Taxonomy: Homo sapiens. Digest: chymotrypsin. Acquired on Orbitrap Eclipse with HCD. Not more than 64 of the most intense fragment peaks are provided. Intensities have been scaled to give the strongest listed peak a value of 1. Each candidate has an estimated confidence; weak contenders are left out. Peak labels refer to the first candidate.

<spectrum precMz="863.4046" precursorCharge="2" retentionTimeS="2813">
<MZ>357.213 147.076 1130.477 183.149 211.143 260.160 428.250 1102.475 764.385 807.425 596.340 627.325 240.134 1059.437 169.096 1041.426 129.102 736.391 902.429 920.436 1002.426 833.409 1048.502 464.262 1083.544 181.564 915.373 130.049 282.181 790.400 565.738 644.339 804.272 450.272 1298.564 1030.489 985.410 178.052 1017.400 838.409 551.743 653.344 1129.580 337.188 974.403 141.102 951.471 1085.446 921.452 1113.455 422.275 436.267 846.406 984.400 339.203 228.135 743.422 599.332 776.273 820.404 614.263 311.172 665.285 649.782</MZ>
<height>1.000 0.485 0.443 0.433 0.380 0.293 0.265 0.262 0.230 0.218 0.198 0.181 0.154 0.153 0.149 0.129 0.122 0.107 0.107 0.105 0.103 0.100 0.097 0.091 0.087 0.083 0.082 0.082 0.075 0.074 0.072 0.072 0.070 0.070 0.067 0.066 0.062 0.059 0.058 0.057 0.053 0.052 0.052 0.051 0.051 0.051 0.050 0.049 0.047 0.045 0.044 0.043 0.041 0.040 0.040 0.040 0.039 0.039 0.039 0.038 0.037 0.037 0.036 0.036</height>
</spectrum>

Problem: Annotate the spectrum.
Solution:
ion	m/z
y1-NH3+	130.05
AP-CO internal	141.10
y1+	147.08
AP internal	169.10
PL-CO internal	183.15
PL internal	211.14
b2+	228.14
APA internal	240.13
y2+	260.16
APL internal	282.18
APAA internal	311.17
PAAP internal	337.19
y3-H2O+	339.20
y3+	357.21
y4+	428.25
a4+	436.27
PAAPL internal	450.27
b4+	464.26
b10++	565.74
y6+	596.34
a5+	599.33
b11++	614.26
b5+	627.33
b12++	649.78
a6+	736.39
b6+	764.39
b7+	915.37
b8-H2O+	984.40
b9-H2O+	1041.43
b9+	1059.44
a10+	1102.48
b10+	1130.48
b12+	1298.56

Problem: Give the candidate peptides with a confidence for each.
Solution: LNVHYHC[Trioxidation]SGAPAAPLQ
Confidence: high

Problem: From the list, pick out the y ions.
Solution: y1, y2, y3, y4 and y6.

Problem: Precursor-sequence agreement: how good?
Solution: The error is +0.3 ppm relative to the theoretical m/z of 863.4043.

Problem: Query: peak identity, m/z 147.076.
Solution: At m/z 147.076: y1+, corresponding to the last residue (Q), charge 1+.